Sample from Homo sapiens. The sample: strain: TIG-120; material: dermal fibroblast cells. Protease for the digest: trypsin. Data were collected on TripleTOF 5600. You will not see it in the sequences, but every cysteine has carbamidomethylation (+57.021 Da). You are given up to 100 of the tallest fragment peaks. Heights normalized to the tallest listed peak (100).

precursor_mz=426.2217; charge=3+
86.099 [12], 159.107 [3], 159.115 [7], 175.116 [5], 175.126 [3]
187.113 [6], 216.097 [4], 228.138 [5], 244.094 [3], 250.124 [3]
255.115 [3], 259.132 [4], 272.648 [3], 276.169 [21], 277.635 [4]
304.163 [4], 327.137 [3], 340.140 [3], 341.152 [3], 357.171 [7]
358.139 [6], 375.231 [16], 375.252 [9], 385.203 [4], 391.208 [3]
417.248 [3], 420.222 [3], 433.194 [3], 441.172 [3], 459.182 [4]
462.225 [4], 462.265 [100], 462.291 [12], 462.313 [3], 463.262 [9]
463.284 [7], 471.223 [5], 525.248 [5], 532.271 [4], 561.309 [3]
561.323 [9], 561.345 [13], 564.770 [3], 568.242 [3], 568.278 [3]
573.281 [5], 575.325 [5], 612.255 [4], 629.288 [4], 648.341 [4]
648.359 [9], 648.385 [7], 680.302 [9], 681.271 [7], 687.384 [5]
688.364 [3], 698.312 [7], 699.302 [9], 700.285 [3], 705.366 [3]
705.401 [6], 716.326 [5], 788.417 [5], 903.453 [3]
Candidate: INENTGSVSVTR
Probability correct: 0.99
Runners-up: none found
PTMs: none
Elemental formula: C51H89N17O21
Theoretical neutral mass: 1275.6419 Da
Explained intensity: 61%
Organism: Homo sapiens
Fragment annotation:
imm(L/I)	86.099
y1+	175.116
int(NT)	216.097
b2+	228.138
int(NE)	244.094
y2+	276.169
b3+	357.171
int(NEN)	358.139
y3+	375.231
precursor-H2O+++	420.222
int(NENT)	459.182
y4+	462.265
b4+	471.223
y5+	561.345
y11-H2O++	573.281
b6-NH3+	612.255
b6+	629.288
y6+	648.359
y7-H2O+	687.384
y7-NH3+	688.364
b7-H2O+	698.312
b7-NH3+	699.302
y7+	705.401
b7+	716.326
y8-H2O+	788.417
y9-NH3+	903.453